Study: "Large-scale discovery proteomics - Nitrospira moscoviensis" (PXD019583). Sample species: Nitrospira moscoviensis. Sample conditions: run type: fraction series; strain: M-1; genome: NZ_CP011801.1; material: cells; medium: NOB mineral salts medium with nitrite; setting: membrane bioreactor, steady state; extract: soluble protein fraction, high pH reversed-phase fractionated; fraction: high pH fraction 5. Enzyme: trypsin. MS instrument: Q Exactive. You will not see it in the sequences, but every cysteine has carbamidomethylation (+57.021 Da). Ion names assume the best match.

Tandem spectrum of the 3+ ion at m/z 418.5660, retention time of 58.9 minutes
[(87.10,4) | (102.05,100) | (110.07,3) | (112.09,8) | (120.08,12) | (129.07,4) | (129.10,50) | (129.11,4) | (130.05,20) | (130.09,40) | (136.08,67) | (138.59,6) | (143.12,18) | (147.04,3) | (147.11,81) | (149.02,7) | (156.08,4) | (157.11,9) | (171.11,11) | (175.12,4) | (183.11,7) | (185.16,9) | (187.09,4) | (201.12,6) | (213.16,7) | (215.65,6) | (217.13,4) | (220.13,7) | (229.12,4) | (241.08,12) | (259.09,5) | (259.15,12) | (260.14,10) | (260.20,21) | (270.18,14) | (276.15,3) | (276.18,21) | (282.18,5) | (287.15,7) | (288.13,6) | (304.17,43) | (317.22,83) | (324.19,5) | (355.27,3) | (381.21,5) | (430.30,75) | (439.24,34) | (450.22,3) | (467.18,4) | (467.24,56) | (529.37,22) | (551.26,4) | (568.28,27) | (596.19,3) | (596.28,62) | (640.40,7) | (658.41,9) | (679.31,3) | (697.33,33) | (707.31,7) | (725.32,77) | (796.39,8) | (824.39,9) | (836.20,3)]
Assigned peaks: 147.11 is y1 | 260.20 is y2 | 317.22 is y3 | 430.30 is y4 | 215.65 is y4++ | 529.37 is y5 | 658.41 is y6 | 304.17 is b2 | 467.24 is b3 | 596.28 is b4 | 725.32 is b5 | 824.39 is b6 | 129.10 is y1-H2O | 130.09 is y1-NH3 | 640.40 is y6-H2O | 287.15 is b2-NH3 | 707.31 is b5-H2O | 129.11 is a1 | 276.18 is a2 | 439.24 is a3 | 568.28 is a4 | 697.33 is a5 | 143.12 is int(LG-CO) | 171.11 is int(LG) | 185.16 is int(VL-CO) | 201.12 is int(EV-CO) | 213.16 is int(VL) | 229.12 is int(EV) | 241.08 is int(EE-H2O) | 259.09 is int(EE) | 270.18 is int(VLG) | 102.05 is imm(E) | 112.09 is imm(R-NH3) | 120.08 is imm(F) | 136.08 is imm(Y)
Plausible peptides:
1. RFYEEVLGLK (firm)
Modifications: none | Elemental formula: C59H92N14O16 | Calculated monoisotopic mass: 1252.6816 Da | Precursor error: -4.3 ppm | Bond coverage: 8 of 9 | Protein match: Putative Lactoylglutathione lyase (NITMOv2_0453, A0A0K2G7P0) | Residues: 21-30 | Organism: Nitrospira moscoviensis | Order not shown by the fragments: R1-F2